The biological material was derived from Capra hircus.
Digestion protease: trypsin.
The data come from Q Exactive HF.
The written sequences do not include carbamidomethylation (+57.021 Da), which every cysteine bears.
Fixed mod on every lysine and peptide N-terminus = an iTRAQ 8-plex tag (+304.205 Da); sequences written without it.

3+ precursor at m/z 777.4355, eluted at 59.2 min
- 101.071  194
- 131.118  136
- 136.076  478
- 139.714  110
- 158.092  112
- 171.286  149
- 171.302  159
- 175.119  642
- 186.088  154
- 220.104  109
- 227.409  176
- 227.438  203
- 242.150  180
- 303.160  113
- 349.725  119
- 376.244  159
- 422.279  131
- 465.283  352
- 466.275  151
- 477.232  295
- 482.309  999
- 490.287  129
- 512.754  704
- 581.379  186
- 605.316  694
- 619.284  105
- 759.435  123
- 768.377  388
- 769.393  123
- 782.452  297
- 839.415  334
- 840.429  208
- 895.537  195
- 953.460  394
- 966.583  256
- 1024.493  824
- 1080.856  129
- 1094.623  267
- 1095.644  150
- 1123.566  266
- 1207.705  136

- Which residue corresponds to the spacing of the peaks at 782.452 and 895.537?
  With a residue mass of 113.084, leucine or isoleucine (L/I) matches the gap of 113.085.

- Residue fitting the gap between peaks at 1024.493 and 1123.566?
  Taking the difference yields 99.073, in agreement with valine (V), residue mass 99.068.

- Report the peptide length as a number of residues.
  It has 19 residues.

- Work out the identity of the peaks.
  101.07 imm. Q | 136.08 imm. Y | 158.09 y1-NH3 | 175.12 y1 | 186.09 internal AN | 242.15 internal LQ | 376.24 b1 | 465.28 y4-NH3 | 482.31 y4 | 490.29 b2 | 581.38 y5 | 605.32 b3 | 768.38 b4 | 782.45 y7 | 839.42 b5 | 895.54 y8 | 953.46 b6 | 966.58 y9 | 1024.49 b7 | 1094.62 y10 | 1123.57 b8 | 1207.71 y11

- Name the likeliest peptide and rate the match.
  1. ANDYANAVLQALSNVPPLR (probable)

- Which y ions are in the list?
  y1, y4, y5, y7, y8, y9, y10 and y11.

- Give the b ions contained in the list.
  b1, b2, b3, b4, b5, b6, b7 and b8.

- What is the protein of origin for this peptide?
  Ubiquitin carboxyl-terminal hydrolase 39 (USP39, A0A452FH76), residues 232 to 250; the same sequence is also encoded elsewhere (other genes: 3).

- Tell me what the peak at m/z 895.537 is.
  m/z: 895.537 | Ion: y8 | Description: the last 8 residues (LSNVPPLR), charge 1+